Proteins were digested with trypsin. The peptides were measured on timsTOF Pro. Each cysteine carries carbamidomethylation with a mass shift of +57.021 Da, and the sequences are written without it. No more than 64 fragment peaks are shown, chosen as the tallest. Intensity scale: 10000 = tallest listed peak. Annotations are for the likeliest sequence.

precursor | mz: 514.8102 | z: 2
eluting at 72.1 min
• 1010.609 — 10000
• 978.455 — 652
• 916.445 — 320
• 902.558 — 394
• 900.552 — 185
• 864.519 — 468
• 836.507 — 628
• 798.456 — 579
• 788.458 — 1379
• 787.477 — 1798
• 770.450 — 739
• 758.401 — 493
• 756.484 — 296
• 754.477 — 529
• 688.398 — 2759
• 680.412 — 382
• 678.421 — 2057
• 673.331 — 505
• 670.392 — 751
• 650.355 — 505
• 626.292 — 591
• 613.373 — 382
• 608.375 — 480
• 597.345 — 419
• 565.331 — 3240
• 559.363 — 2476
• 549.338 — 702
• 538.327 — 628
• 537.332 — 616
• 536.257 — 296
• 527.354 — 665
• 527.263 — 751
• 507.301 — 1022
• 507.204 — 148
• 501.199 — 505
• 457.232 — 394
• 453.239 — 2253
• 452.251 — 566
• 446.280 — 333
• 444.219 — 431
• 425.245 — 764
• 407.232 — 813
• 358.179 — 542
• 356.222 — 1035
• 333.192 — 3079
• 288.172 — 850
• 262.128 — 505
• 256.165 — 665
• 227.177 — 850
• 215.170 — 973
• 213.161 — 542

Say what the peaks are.
b5-18 565.33, y2 333.19, y5 688.40, y4 559.36, b4-17 453.24, b6-18 678.42, y6 787.48, EIL internal 356.22, y5-18 670.39, y6-17 770.45, b4-18 452.25, y3 446.28, y7 900.55

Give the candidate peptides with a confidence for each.
QLVEILWK
Certainty: 99%

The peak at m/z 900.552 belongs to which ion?
Identity of m/z 900.552: y7 - the last 7 residues (LVEILWK), charge 1+.

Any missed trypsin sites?
No.